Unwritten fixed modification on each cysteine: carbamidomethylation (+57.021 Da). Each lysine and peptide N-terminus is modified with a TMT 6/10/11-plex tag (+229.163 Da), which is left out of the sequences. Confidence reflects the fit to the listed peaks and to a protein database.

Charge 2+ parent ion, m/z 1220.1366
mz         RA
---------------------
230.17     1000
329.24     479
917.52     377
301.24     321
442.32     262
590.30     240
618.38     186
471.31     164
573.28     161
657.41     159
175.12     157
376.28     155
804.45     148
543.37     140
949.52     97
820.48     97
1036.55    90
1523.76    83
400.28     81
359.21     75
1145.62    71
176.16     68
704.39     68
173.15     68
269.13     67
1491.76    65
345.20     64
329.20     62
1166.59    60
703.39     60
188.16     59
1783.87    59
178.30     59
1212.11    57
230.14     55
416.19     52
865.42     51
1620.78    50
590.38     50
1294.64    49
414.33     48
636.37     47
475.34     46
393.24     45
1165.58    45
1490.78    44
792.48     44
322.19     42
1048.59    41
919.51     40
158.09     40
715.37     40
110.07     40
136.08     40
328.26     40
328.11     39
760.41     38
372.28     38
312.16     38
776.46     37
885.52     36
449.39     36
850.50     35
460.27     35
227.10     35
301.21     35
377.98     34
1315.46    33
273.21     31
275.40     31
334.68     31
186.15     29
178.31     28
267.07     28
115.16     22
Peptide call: VLTNYESEELDLTLPGNFR
Certainty: 99%
Modifications: only the fixed ones | Calculated mass: 2438.2532 Da | Precursor mass error: +2.2 ppm | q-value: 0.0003 | Observed mass: 2438.259 Da | Cleavage: one end was not made by the enzyme
Ions assigned:
  175.12 y1
  322.19 y2
  590.30 y5
  703.39 y6
  804.45 y7
  917.52 y8
  329.24 b1
  442.32 b2
  543.37 b3
  657.41 b4
  820.48 b5
  949.52 b6
  1036.55 b7
  1165.58 b8
  1294.64 b9
  158.09 y1-NH3
  573.28 y5-NH3
  301.24 a1
  414.33 a2
  792.48 a5
  269.13 internal PGN
  416.19 internal PGNF
  136.08 imm. Y
  230.17 tag ion
  1166.59 b8 iso1

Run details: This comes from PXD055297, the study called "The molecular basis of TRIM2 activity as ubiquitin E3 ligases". The study covers Homo sapiens and Mus musculus. Lysis, reduction/alkylation, SP3 trypsin digestion, TMT isobaric labelling, pooling, offline high pH reversed-phase fractionation; nanoLC C18 with DDA on Orbitrap Fusion Lumos, positive mode. Recorded for this sample: method: TMT isobaric labelling, high pH reversed-phase fractionation, nanoLC-MS/MS DDA; fraction: fraction 11. Protein cleavage by trypsin. The peptide ions were fragmented by HCD.